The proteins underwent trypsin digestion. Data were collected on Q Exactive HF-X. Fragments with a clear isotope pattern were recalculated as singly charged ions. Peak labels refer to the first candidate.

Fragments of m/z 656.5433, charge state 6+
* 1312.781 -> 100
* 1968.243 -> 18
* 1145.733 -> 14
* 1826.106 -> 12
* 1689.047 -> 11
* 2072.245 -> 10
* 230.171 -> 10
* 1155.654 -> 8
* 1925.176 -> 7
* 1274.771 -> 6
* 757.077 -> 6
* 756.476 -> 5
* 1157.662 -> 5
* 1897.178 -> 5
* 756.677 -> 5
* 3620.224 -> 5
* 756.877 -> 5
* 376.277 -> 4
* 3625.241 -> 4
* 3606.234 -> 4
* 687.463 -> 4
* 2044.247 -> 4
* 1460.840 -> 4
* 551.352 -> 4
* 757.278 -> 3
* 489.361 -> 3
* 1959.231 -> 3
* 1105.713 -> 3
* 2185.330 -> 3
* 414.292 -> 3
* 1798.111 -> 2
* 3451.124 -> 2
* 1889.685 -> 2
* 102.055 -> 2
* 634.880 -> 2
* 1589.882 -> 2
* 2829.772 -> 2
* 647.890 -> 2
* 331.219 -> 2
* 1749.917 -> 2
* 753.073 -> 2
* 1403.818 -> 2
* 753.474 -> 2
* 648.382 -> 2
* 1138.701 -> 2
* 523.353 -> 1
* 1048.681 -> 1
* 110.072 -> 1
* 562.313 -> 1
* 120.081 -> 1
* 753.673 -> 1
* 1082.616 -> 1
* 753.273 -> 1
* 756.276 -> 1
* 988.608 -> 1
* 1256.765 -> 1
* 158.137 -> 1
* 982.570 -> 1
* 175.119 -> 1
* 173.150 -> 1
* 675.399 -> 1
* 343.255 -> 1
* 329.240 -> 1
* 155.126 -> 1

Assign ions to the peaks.
m/z 376.277: y1 +K(tmt)
m/z 489.361: y2 +L
m/z 1048.681: y5 +K(tmt)SD
m/z 1145.733: y6 +P
m/z 1274.771: y7 +E
m/z 1403.818: y8 +E
m/z 1460.840: y9 +G
m/z 1589.882: y10 +E
m/z 1749.917: y11 +C(cam)
m/z 343.255: b1 +(tmt)-L
m/z 414.292: b2 +A
m/z 551.352: b3 +H
m/z 1689.047: b9
m/z 1826.106: b10 +H
m/z 1925.176: b11 +V
m/z 2072.245: b12 +F
m/z 2185.330: b13 +L
m/z 1256.765: y7-H2O
m/z 523.353: a3
m/z 1798.111: a10
m/z 1897.178: a11
m/z 2044.247: a12
m/z 1138.701: internal PNK(tmt)PK(tmt)D
m/z 102.055: imm(E)
m/z 110.072: imm(H)
m/z 120.081: imm(F)
m/z 230.171: cleaved tag

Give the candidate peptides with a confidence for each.
(tmt)-LAHPNK(tmt)PK(tmt)DHVFLC(cam)EGEEPK(tmt)SDLK(tmt) (99%)

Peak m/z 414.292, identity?
At m/z 414.292: b2, corresponding to the first 2 residues (LA), charge 1+.

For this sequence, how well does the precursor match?
m/z calculated: 656.5433. Resulting error: 0.0 ppm.